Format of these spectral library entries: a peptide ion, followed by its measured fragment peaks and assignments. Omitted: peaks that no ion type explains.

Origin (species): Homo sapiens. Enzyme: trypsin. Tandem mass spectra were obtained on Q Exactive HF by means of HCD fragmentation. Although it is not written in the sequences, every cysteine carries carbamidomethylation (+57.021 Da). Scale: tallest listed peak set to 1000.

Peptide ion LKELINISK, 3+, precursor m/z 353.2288
84.045[29] immonium E-H2O
84.081[163] immonium K-NH3
86.097[1000] immonium L/I
87.056[32] immonium N
101.108[15] immonium K
129.103[214] y1-H2O
130.087[71] y1-NH3
147.113[170] y1
216.134[24] y2-H2O
234.145[144] y2
242.187[24] b2
343.235[18] a3
347.231[35] y3
371.231[45] b3
444.246[37] y4-NH3
456.321[17] a4
461.273[68] y4
472.796[13] y8++
484.314[54] b4
Confidence: 0.99